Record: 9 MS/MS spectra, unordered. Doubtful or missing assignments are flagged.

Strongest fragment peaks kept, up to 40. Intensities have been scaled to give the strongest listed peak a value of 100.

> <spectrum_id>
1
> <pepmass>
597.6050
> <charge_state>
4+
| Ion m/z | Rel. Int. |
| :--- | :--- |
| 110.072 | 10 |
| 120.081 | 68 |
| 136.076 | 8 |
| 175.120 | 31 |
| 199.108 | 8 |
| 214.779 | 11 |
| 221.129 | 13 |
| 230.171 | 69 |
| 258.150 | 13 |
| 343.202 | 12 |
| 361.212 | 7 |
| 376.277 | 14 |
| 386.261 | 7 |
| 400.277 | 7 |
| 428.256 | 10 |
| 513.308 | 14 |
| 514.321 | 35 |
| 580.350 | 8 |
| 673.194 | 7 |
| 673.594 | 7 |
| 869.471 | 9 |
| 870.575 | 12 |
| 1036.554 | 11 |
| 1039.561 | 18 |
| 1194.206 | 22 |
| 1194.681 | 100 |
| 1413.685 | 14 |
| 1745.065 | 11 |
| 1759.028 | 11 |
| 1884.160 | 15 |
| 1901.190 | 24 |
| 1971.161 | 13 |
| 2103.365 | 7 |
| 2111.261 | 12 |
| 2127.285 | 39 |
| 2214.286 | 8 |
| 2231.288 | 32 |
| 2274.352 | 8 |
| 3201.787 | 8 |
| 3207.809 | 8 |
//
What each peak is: immonium F 120.081, y1 175.120, tag ion 230.171, y5 870.575, parent++ 1194.206, b8 1194.681, y12-NH3 1884.160, y12 1901.190, y14 2127.285, y15 2274.352
Best hit: (+42.01)-AFPEPK(+229.16)PRPPELPQK(+229.16)R 90%

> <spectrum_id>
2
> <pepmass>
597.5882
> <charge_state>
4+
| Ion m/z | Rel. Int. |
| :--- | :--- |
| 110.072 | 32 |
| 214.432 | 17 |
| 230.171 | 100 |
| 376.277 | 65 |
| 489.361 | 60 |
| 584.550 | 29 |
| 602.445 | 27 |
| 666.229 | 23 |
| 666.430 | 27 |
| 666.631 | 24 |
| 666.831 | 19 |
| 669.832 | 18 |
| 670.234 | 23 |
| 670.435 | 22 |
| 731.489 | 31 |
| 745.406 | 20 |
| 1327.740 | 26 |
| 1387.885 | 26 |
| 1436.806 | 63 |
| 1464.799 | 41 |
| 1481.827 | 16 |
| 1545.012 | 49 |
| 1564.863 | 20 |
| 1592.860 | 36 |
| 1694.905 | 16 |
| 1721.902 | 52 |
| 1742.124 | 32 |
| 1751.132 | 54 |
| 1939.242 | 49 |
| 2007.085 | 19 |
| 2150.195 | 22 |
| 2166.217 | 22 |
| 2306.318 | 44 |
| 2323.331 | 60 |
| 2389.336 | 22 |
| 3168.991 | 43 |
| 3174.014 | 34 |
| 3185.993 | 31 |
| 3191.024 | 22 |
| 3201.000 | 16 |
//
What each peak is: immonium H 110.072, tag ion 230.171, y1 376.277, y2 489.361, y3 602.445, y4 731.489, b7-CH4SO 1327.740, b8-CH4SO 1464.799, b9-CH4SO 1592.860, b10-CH4SO 1721.902
Best hit: (+229.16)-REEEM(+15.99)K(+229.16)NHQEILK(+229.16) 55%; else (+229.16)-LLQTDDEEEAGLLELLK(+229.16) 30%
More than one sequence is compatible with the scan.

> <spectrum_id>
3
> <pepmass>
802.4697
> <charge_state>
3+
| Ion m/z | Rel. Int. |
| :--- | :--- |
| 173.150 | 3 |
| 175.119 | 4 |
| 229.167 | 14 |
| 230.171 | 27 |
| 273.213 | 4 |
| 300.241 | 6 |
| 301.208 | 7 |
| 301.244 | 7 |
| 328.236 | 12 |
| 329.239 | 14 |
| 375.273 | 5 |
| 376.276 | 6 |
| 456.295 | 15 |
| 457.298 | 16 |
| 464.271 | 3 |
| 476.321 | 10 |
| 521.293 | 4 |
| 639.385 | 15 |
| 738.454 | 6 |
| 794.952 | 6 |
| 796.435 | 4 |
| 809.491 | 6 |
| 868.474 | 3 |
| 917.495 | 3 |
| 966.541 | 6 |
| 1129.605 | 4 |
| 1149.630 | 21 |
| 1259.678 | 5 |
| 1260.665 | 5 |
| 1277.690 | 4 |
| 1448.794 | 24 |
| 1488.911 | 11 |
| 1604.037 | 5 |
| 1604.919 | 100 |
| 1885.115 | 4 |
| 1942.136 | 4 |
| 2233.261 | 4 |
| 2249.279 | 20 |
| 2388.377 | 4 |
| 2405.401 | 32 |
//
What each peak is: y1 175.119, tag ion 230.171, a1 273.213, b1 301.208, b2 464.271, b3 521.293, b7 917.495, y9 1488.911, y13 1885.115, y14 1942.136, parent 2405.401
Best hit: (+229.16)-AYGPGIEPTGNMVK(+229.16)K(+229.16)R 90%

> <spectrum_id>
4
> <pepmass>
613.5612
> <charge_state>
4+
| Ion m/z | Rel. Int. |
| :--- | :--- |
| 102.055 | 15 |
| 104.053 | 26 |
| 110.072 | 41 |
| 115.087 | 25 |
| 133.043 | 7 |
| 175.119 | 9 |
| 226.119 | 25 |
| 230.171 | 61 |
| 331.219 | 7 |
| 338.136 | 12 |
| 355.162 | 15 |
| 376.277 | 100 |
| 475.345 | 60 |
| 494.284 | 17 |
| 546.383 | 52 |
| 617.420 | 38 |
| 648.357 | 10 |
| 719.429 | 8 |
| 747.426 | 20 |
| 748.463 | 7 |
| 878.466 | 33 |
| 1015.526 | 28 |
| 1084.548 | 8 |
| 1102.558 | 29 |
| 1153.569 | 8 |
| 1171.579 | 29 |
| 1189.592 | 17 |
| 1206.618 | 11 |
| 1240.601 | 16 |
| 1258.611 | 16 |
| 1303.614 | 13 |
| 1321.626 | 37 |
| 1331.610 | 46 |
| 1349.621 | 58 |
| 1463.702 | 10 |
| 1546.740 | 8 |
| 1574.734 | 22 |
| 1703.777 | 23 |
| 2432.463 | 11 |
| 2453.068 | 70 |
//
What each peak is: immonium E 102.055, immonium M 104.053, immonium H 110.072, immonium C(cam) 133.043, internal-PQ 226.119, tag ion 230.171, b1 331.219, internal-PQE 355.162, y1 376.277, y2 475.345, b2 494.284, y3 546.383, y4 617.420, b4 648.357, a5 719.429, b5 747.426, y5 748.463, b6 878.466, b7 1015.526, b8-H2O 1084.548, b8 1102.558, b9-H2O 1171.579, b9 1189.592, a10 1321.626, b10-H2O 1331.610, b10 1349.621, a12 1546.740, b12 1574.734, b13 1703.777
Best hit: (+229.16)-TYPGVMHSSC(+57.02)PQEMAAVK(+229.16) 99%

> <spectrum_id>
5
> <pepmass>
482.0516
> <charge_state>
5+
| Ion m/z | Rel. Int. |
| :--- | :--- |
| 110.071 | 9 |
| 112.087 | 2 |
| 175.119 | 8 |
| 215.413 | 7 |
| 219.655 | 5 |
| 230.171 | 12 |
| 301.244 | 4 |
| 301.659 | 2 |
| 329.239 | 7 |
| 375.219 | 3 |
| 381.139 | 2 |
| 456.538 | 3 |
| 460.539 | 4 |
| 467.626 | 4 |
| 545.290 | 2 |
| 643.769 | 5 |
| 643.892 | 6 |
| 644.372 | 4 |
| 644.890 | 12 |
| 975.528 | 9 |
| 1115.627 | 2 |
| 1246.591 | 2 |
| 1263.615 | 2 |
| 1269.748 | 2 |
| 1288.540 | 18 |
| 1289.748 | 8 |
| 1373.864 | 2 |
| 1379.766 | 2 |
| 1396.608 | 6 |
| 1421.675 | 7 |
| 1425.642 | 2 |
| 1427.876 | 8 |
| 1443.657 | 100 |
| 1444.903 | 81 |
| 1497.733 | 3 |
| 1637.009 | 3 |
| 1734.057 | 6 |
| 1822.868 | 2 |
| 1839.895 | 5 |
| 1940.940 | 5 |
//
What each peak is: immonium H 110.071, immonium R-NH3 112.087, y1 175.119, tag ion 230.171, a1 301.244, b1 329.239, y4++ 375.219, y6 975.528, y8-NH3 1246.591, y8 1263.615, y10 1497.733, y13-NH3 1822.868, y13 1839.895, y14 1940.940
Best hit: (+229.16)-VHTGERPHQC(+57.02)PEC(+57.02)GK(+229.16)R 99%

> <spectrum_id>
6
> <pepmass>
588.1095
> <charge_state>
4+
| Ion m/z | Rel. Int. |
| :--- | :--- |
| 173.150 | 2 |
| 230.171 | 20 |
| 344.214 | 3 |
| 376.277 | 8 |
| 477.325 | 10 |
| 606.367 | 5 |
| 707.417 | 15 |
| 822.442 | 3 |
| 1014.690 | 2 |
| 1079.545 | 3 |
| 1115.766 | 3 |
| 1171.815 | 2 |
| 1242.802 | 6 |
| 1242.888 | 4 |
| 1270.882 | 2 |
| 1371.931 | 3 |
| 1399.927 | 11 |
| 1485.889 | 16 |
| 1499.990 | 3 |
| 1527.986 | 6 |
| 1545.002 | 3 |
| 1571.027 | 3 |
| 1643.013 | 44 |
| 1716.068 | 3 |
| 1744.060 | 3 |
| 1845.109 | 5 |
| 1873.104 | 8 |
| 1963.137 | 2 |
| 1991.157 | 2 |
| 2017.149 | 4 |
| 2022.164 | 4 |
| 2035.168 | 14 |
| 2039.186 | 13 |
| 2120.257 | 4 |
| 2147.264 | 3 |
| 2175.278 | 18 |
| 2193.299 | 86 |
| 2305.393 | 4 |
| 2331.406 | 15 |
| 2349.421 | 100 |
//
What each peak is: tag ion 230.171, b1 344.214, y1 376.277, y2 477.325, y3 606.367, y4 707.417, y5 822.442, y7 1079.545, b4 1171.815, a5 1242.888, b5 1270.882, a6 1371.931, b6 1399.927, a7 1499.990, b7 1527.986, b8 1643.013, a9 1716.068, b9 1744.060, a10 1845.109, b10 1873.104, parent 2349.421
Best hit: (+229.16)-NLK(+229.16)K(+229.16)VEQDTETK(+229.16) 99%

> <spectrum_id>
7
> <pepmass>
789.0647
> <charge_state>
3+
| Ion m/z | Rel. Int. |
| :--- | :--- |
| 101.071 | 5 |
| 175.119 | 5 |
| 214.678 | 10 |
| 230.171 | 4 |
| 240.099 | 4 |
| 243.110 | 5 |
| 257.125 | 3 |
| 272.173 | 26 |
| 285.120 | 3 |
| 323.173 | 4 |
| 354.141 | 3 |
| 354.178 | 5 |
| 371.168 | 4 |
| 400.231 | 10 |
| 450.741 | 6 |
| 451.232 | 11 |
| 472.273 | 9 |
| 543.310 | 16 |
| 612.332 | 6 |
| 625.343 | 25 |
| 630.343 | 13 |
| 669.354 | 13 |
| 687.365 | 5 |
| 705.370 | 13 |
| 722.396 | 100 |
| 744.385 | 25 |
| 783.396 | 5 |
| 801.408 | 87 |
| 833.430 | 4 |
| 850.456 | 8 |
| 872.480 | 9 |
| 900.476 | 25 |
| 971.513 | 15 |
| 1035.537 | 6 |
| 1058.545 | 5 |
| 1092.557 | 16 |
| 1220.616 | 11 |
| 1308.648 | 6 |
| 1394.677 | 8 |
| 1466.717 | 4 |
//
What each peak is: immonium Q 101.071, y1 175.119, tag ion 230.171, internal-GGQ 243.110, internal-QQ 257.125, y2 272.173, internal-QPP 323.173, internal-QQP 354.178, internal-GGQQ 371.168, y3 400.231, internal-QQPP 451.232, b4 472.273, b5 543.310, b6-H2O 612.332, y5 625.343, b6 630.343, b7-H2O 669.354, b7 687.365, y6-NH3 705.370, y6 722.396, b8 744.385, parent-NH3+++ 783.396, b9 801.408, y7-NH3 833.430, y7 850.456, a10 872.480, b10 900.476, b11 971.513, y9 1035.537, b12 1058.545, y10 1092.557, y12 1220.616, y14 1394.677
Best hit: (+229.16)-GGGAASGGGVASSGAGGQQPPQQPR 99%

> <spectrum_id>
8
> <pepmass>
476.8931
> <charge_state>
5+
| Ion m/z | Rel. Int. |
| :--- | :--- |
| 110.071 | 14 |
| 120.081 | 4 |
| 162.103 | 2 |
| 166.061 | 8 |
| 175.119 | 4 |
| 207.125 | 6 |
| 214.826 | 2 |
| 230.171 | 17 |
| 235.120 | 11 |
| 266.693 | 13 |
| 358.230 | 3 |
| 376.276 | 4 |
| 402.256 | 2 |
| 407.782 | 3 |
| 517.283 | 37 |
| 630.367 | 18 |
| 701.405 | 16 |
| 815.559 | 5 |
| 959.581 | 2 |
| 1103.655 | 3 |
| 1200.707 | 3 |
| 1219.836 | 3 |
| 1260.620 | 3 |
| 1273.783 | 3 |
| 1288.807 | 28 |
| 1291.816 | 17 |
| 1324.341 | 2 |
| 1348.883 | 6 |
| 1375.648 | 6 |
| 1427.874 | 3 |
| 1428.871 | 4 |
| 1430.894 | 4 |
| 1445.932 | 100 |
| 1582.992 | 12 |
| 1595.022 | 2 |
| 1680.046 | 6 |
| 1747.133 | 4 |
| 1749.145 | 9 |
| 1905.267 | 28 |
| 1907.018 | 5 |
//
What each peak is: immonium H 110.071, internal-PH-CO 207.125, tag ion 230.171, internal-PH 235.120, y1 376.276, b2 402.256, b3 517.283, b4 630.367, b5 701.405, y4 1219.836, y5 1348.883, y6 1445.932, y7 1582.992, y8 1680.046
Best hit: (+229.16)-TADLAPHPEEK(+229.16)K(+229.16)K(+229.16) 99%

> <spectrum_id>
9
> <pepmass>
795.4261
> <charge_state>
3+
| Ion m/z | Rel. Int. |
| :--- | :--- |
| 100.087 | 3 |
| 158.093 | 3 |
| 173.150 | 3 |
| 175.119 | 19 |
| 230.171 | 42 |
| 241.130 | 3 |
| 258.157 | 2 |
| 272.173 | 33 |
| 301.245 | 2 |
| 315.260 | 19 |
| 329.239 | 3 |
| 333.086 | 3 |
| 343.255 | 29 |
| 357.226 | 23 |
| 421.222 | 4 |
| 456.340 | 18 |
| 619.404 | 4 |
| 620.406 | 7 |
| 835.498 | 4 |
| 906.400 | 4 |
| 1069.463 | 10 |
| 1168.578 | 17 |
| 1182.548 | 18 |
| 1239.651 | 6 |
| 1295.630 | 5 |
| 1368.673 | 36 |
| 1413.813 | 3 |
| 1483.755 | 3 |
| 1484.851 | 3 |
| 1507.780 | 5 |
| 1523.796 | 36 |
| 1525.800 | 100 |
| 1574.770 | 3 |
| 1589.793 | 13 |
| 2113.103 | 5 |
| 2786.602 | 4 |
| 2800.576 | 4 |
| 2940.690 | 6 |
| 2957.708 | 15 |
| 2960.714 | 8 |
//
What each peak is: y1-NH3 158.093, y1 175.119, tag ion 230.171, y2 272.173, a1 315.260, b1 343.255, b8 1413.813, b9 1484.851, b15 2113.103
Best hit: (+229.16)-LQAEEQQK(+229.16)APGEVMDPR 90%

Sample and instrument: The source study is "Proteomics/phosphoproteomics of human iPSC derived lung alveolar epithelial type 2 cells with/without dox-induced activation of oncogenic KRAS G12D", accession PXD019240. Origin (species): Homo sapiens. The protease here was trypsin. Instrument: Q Exactive HF-X. Processing: isotope clusters collapsed and converted to charge 1; other peaks left as measured.